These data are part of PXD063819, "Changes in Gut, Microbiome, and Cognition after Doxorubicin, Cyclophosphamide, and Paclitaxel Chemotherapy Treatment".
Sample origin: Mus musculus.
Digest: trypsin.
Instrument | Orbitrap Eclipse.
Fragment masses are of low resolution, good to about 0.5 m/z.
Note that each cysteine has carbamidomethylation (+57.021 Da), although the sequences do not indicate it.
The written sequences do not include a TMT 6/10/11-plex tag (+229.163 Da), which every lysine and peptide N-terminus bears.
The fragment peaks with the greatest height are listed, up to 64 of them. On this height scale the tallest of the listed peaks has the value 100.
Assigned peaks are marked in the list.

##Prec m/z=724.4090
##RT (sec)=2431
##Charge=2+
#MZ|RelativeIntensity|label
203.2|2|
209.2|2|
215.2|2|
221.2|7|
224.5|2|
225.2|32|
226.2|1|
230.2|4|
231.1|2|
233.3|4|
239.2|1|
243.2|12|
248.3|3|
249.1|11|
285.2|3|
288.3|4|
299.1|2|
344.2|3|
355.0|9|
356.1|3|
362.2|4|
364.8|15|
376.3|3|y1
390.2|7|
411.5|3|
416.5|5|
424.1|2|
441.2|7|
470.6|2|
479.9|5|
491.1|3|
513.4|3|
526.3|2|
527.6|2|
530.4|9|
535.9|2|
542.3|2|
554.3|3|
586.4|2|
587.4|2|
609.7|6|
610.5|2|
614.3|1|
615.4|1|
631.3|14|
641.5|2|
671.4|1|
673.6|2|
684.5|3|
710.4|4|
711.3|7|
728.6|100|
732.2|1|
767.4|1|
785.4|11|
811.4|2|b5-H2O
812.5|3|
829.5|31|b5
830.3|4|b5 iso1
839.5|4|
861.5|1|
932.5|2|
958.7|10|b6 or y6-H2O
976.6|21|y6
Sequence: ELDLEENK
Confidence: 90%
Modifications: only the fixed ones
Elemental formula: C57[13C]8H108N12[15N]2O22
Share of listed intensity explained: 17%
Cleavages seen: 3 of 7
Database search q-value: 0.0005
Species: Mus musculus
Neutral mass: 1446.803 Da